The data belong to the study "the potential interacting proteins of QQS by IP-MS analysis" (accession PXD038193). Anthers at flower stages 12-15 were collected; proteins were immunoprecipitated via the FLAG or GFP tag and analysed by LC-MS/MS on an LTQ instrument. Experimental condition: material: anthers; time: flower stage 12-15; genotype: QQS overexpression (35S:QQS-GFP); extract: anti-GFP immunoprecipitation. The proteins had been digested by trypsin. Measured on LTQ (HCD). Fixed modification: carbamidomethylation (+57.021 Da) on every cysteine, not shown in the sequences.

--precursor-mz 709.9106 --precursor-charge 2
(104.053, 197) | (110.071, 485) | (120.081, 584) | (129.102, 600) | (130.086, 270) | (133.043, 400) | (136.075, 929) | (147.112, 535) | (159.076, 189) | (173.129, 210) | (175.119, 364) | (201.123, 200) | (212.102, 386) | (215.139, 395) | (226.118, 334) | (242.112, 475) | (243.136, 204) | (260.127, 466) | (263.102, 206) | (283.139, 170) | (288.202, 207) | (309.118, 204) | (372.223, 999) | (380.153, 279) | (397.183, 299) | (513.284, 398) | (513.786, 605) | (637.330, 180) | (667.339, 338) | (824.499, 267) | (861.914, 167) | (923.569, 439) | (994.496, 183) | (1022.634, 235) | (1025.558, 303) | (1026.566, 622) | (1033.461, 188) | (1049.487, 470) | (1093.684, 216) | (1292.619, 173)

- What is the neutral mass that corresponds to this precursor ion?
  Result 1417.807 Da; calc: (m/z − 1.00728) × 2.

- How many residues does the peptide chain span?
  It contains 13 residues.

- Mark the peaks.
  H immonium (110.071) | y1-H2O (129.102) | y1-NH3 (130.086) | y1 (147.112) | b2 (212.102) | internal PNA (283.139) | b3-NH3 (309.118) | b4-NH3 (380.153) | b4 (397.183) | y7 (824.499) | y8 (923.569) | y9 (1022.634) | y10 (1093.684)

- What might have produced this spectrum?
  NPNAVVTLHNLVK
Confidence: firm

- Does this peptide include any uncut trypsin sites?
  It has none.

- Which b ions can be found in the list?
  b2 and b4.

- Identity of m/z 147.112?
  That's y1 at m/z 147.112, in other words the last residue (K), charge 1+.

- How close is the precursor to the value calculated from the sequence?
  The calculated m/z is 709.9094, so the error is +1.8 ppm.